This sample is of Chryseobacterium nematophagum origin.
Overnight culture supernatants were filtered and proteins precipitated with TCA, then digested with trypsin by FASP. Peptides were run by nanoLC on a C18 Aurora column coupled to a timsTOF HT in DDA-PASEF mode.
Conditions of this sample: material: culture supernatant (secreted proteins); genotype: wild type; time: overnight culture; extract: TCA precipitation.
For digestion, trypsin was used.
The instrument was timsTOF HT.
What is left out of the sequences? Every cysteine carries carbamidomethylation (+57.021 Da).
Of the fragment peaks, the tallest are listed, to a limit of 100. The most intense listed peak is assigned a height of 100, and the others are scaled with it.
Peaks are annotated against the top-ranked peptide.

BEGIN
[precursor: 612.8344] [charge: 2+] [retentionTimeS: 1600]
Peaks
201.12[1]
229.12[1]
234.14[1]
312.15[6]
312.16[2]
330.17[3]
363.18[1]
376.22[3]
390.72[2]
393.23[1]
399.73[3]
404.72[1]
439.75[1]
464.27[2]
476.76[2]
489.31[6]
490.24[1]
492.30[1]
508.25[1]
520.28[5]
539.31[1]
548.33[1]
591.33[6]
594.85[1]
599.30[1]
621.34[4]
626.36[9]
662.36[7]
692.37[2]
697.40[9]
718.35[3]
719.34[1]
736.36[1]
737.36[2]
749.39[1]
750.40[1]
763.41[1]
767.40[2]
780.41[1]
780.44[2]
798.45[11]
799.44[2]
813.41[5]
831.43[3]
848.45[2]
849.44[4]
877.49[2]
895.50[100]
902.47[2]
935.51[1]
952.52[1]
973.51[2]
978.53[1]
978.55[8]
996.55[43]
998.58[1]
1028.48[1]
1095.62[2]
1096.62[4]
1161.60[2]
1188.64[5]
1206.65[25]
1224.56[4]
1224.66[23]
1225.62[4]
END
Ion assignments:
mz,ion
895.50,y9
996.55,y10
1224.66,p
798.45,y8
626.36,y6
697.40,y7
591.33,int(PTAHIA)
489.31,y5
312.15,b3-H2O
849.44,b8
831.43,b8-H2O
376.22,y4
399.73,y8²⁺
718.35,b7-H2O
330.17,b3
973.51,b10-H2O
780.44,y8-H2O
390.72,y8-H2O²⁺
902.47,b9-H2O
877.49,y9-H2O
1095.62,y11
539.31,y11-H2O²⁺
201.12,a2
229.12,b2
978.53,y10-H2O
234.14,y2
736.36,b7
439.75,y9-NH3²⁺
599.30,b6
393.23,int(AHIA)
Match: EVTPTAHIAASK [0.99]
Monoisotopic mass: 1223.6510 Da | Error: +2.6 ppm | Explained intensity: 70% | Bond coverage: 9 of 11 | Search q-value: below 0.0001 | Species: Chryseobacterium nematophagum | Precursor neutral mass: 1223.654 Da